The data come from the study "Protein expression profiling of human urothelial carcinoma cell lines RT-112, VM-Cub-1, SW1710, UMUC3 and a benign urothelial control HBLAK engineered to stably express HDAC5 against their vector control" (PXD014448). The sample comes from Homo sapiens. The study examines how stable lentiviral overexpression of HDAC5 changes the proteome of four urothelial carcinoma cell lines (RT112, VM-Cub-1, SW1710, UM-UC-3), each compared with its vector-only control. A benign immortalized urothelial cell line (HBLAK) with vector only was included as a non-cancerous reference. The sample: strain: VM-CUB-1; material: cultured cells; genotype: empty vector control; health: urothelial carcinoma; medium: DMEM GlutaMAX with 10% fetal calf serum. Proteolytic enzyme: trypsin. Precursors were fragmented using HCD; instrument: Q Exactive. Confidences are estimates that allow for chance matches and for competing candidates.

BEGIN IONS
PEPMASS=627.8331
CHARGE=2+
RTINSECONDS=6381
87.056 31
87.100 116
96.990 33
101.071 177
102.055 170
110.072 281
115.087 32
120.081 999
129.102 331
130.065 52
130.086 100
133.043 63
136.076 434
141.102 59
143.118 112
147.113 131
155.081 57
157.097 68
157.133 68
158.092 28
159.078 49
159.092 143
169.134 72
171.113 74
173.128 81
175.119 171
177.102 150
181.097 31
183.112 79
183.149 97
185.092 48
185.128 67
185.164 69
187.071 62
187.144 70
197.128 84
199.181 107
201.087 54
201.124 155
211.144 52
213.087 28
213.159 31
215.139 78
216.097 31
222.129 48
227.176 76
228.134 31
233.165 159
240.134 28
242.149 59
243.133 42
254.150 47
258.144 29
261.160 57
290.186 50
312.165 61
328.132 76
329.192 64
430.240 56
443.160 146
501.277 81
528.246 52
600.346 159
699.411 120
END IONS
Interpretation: C[Pyro-carbamidomethyl]LADIVVATPGR
Confidence: 0.40
Measured neutral mass: 1253.652 Da
Identified fragments:
y1-NH3	158.09
y1	175.12
y3-NH3	312.17
b3	328.13
y3	329.19
y4	430.24
b4	443.16
y5	501.28
y6	600.35
y7	699.41